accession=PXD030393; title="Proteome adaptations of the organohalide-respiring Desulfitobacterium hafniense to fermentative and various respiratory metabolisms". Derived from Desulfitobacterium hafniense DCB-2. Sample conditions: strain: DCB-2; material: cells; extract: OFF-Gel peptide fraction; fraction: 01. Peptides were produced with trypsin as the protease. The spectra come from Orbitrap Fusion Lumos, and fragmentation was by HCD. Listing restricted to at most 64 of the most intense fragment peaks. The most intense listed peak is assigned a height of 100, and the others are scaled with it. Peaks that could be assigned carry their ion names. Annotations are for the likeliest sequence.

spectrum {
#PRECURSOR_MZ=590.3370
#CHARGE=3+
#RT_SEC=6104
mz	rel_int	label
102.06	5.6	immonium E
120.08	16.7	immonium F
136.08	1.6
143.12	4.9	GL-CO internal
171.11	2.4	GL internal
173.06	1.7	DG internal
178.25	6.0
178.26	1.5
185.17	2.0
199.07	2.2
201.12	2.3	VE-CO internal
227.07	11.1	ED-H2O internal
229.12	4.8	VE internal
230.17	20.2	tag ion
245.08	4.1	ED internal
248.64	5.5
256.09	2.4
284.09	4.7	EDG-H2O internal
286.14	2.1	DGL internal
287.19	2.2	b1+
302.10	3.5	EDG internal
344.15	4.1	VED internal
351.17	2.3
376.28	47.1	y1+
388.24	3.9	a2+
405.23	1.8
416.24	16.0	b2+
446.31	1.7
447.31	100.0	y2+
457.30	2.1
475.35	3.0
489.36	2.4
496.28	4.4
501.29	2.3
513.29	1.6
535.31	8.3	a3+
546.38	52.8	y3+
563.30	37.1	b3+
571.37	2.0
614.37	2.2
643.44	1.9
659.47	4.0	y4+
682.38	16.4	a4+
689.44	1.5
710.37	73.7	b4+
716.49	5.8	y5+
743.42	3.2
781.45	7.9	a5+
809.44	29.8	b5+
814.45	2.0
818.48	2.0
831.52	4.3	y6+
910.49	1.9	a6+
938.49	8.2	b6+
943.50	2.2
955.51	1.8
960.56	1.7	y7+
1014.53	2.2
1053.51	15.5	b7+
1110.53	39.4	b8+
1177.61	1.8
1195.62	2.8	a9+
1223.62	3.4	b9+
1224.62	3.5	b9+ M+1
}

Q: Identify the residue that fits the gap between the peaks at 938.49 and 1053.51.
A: A difference of 115.02 is observed; it matches aspartate (D), residue mass 115.03.

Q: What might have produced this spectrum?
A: (tmt)-GEFFVEDGLVAK(tmt)
Confidence: 0.99